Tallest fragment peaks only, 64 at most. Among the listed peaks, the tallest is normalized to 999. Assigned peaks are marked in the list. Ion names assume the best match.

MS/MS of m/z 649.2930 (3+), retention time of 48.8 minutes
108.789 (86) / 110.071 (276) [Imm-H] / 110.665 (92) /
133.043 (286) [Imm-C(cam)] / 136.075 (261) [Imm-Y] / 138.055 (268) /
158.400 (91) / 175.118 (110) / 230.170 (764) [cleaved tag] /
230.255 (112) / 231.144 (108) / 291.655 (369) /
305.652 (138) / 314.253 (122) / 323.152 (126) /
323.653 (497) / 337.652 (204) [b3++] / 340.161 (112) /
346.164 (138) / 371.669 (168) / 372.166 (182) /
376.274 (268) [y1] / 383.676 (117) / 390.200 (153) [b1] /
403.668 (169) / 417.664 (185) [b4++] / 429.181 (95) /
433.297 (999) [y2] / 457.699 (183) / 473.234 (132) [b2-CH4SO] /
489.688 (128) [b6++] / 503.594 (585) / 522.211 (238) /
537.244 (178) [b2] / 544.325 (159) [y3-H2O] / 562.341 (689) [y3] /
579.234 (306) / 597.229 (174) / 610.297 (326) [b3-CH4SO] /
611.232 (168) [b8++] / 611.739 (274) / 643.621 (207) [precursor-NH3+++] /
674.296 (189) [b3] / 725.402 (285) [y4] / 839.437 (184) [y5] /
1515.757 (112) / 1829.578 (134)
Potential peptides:
  (tmt)-C(cam)M(ox)HC(cam)SGENYEGK(tmt): 99%
Monoisotopic mass: 1944.8534 Da | Precursor mass error: +1.9 ppm | Matched intensity: 54% | Cleavages seen: 10 of 11 | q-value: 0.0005 | Source protein: Plasminogen (PLG, P06868) | Residues: 192-203 | Taxon: Bos taurus | Observed mass: 1944.857 Da

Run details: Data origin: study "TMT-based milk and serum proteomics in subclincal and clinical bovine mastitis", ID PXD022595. The sample material stems from Bos taurus. Recorded for this sample: material: serum. Protein digestion was performed with trypsin. Recorded on Q Exactive.